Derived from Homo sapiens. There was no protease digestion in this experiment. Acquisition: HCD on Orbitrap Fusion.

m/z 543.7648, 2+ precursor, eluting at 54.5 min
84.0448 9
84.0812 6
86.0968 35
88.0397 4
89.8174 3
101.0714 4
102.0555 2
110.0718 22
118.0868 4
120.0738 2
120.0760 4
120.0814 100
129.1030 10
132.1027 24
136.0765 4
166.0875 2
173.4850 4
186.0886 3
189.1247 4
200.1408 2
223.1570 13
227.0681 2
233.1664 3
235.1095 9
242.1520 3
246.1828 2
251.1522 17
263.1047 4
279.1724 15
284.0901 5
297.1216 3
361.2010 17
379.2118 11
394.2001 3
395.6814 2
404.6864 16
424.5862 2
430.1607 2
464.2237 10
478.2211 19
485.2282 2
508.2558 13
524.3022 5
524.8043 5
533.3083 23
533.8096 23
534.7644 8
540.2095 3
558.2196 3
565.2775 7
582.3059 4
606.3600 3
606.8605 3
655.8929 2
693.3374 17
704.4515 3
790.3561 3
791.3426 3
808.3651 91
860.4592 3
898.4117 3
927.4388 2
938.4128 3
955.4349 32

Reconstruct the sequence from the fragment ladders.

The precursor's neutral mass is 1085.515 Da, given m/z 543.7648 and charge 2+.

y series, C-terminal residue first, counted from water plus a proton (19.018):
y1 132.1027: +113.0849 = L/I
y2 279.1724: +147.0697 = F
y3 394.2001: +115.0277 = D
Interval from the last y ion to the full peptide (MH+): 692.32 = an open gap

b ladder from the N-terminus, baseline proton = 1.007:
b2 251.1522: +250.1449 = a mass that would fit H + L/I
b3 379.2118: +128.0596 = Q
b4 508.2558: +129.0440 = E
b5 565.2775: +57.0217 = G
b6 693.3374: +128.0599 = Q
b7 808.3651: +115.0277 = D
b8 955.4349: +147.0698 = F
Remaining mass between the last b ion and MH+ - H2O: 113.08 = L/I

That gives (250.1449 Da)QEGQDFL; these steps do not settle the rest. I and L are not distinguished.

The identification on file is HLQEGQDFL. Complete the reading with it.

250.1449 Da is HL, whose residues add up to 250.143.
Whole peptide: calculated 1085.514 Da, measured 1085.515.

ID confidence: 99%
Assigned peaks: [(84.0448, "E-H2O immonium"), (86.0968, "L/I immonium"), (88.0397, "D immonium"), (101.0714, "Q immonium"), (102.0555, "E immonium"), (110.0718, "H immonium"), (120.0814, "F immonium"), (132.1027, "y1"), (186.0886, "internal GQ"), (223.1570, "a2"), (235.1095, "internal DF-CO"), (242.1520, "internal LQ"), (251.1522, "b2"), (263.1047, "internal DF"), (279.1724, "y2"), (361.2010, "b3-H2O"), (379.2118, "b3"), (394.2001, "y3"), (395.6814, "b7-H2O^2+"), (404.6864, "b7^2+"), (430.1607, "internal EGQD"), (478.2211, "b8^2+"), (508.2558, "b4"), (534.7644, "parent-H2O^2+"), (565.2775, "b5"), (693.3374, "b6"), (790.3561, "b7-H2O"), (791.3426, "b7-NH3"), (808.3651, "b7"), (927.4388, "a8"), (938.4128, "b8-NH3"), (955.4349, "b8")]